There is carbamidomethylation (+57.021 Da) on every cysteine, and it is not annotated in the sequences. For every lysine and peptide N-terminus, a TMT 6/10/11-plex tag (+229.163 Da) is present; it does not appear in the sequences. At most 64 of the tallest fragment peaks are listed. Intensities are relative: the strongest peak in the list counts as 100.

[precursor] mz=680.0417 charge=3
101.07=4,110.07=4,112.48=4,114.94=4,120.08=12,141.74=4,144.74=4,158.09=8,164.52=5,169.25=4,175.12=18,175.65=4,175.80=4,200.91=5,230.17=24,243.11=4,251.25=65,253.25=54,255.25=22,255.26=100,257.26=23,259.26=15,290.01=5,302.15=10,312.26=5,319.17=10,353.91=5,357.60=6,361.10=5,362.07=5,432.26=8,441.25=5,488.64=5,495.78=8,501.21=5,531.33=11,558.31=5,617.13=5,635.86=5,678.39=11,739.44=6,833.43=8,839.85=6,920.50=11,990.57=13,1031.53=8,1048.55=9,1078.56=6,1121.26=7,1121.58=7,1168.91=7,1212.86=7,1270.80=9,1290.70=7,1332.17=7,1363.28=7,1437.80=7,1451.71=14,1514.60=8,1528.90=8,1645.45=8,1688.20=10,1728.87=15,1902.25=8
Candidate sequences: {"KSSNDQNQFVLSGR": 0.99}
Matched intensity: 25%
Cleavages seen: 8 of 13
Protein's organism: Mytilus galloprovincialis
Neutral mass: 2037.103 Da
Stretches of unproven order: S2-D5, N7-Q8, S12-G13
Fragment annotation: Imm-Q at 101.07; Imm-F at 120.08; y1-NH3 at 158.09; y1 at 175.12; tag ion at 230.17; y3-NH3 at 302.15; y3 at 319.17; y4 at 432.26; b5++ at 495.78; y5 at 531.33; y6 at 678.39; y8 at 920.50; b5 at 990.57; y9-NH3 at 1031.53; y9 at 1048.55; y13 at 1451.71

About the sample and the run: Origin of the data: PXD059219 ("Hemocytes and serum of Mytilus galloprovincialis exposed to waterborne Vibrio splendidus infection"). This sample is of Mytilus galloprovincialis origin. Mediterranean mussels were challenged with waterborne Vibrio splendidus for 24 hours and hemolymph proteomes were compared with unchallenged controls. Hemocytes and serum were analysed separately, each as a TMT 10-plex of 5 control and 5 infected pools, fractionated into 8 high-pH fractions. Experimental condition: run type: fraction series; material: hemocytes; tmt mix: 5 control and 5 Vibrio splendidus infected pools; fraction: high pH fraction 6. Enzyme: trypsin. The measurements were made on LTQ Orbitrap Elite.